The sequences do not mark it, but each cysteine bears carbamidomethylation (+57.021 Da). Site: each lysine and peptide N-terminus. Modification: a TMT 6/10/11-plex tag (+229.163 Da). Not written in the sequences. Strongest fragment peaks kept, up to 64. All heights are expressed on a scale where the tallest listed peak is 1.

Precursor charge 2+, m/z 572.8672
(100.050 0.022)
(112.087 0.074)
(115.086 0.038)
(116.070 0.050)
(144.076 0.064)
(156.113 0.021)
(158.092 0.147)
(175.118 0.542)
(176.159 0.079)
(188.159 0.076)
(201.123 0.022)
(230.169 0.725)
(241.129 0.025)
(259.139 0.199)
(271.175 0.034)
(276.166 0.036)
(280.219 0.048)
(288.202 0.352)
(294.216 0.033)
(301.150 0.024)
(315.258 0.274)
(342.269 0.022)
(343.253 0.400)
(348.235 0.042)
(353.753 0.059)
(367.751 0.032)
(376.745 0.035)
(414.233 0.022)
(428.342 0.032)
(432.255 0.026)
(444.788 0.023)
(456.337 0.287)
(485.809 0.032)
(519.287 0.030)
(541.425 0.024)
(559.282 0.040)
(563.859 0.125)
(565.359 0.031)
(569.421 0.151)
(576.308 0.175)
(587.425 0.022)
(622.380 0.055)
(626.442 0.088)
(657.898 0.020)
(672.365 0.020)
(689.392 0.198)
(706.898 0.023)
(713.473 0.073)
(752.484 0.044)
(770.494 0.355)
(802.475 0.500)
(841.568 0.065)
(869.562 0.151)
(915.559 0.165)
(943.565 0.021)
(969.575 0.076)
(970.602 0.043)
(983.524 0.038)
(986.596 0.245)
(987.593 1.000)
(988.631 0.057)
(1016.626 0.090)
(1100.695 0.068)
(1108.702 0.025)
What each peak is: 175.118 [y1 +R], 276.166 [y2 +T], 432.255 [y4 +GV], 519.287 [y5 +S], 576.308 [y6 +G], 689.392 [y7 +I], 802.475 [y8 +L], 343.253 [b1 +I], 456.337 [b2 +L], 569.421 [b3 +I], 626.442 [b4 +G], 713.473 [b5 +S], 770.494 [b6 +G], 869.562 [b7 +V], 970.602 [b8 +T], 158.092 [y1-NH3], 259.139 [y2-NH3], 559.282 [y6-NH3], 672.365 [y7-NH3], 752.484 [b6-H2O], 315.258 [a1], 428.342 [a2], 541.425 [a3], 841.568 [a7], 563.859 [precursor-H2O²⁺], 201.123 [VT internal], 301.150 [GSGV internal], 112.087 [immonium R-NH3], 230.169 [intact tag]
Call: ILIGSGVTR (prob. 0.99)
PTMs: only the fixed ones; Calculated monoisotopic mass: 1143.7178 Da; Error: +1.7 ppm; From protein: Rab GDP dissociation inhibitor (NEMVEDRAFT_v1g163393, A7RW44); Protein positions: 93-101; Organism: Nematostella vectensis; Order not fixed by the main ion series: none

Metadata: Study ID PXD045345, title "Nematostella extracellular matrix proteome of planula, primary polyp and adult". The sample under study is from Nematostella vectensis. Sample conditions: material: decellularized mesoglea (extracellular matrix). Protease used: trypsin. Note that the instrument was Q Exactive.